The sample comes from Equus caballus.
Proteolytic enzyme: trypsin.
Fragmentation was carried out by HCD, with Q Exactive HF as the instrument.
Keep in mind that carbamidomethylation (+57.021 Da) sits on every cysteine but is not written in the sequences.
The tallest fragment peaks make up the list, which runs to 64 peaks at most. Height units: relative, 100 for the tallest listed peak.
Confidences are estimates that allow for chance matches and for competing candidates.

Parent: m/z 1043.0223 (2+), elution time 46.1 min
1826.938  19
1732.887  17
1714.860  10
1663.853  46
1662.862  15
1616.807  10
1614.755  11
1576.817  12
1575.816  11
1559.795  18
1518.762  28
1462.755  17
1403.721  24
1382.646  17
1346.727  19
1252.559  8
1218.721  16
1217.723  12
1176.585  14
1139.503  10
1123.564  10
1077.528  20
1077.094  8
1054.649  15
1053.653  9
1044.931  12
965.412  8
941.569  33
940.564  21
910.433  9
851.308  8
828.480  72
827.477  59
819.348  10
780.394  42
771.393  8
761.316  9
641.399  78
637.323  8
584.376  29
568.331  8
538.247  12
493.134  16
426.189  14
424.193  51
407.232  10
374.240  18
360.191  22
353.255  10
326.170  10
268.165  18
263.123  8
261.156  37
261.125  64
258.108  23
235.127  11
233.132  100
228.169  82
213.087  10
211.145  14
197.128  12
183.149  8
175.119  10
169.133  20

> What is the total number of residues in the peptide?
17 residues in total.

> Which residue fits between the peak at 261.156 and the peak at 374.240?
Measured gap 113.084 versus residue mass 113.084: a match to leucine or isoleucine (L/I).

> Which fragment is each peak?
a2+ at 233.132, y6+ at 641.399, b2+ at 261.125, y7+ at 827.477, b3+ at 424.193, y2+ at 261.156, y5+ at 584.376, b3-CH4SO+ at 360.191, y8+ at 940.564, int GPL at 268.165, y3+ at 374.240, b2-CH4SO+ at 197.128, y9+ at 1053.653

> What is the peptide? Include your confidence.
1) M[Oxidation]LYSNDEYLIWGPLINK: 99%

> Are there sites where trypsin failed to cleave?
It has none.

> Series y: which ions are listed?
y2, y3, y5, y6, y7, y8 and y9.

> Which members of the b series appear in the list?
b2 and b3.

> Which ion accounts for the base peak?
The peak at m/z 233.132 is the ion a2+, which here means the first 2 residues (ML), charge 1+, minus CO.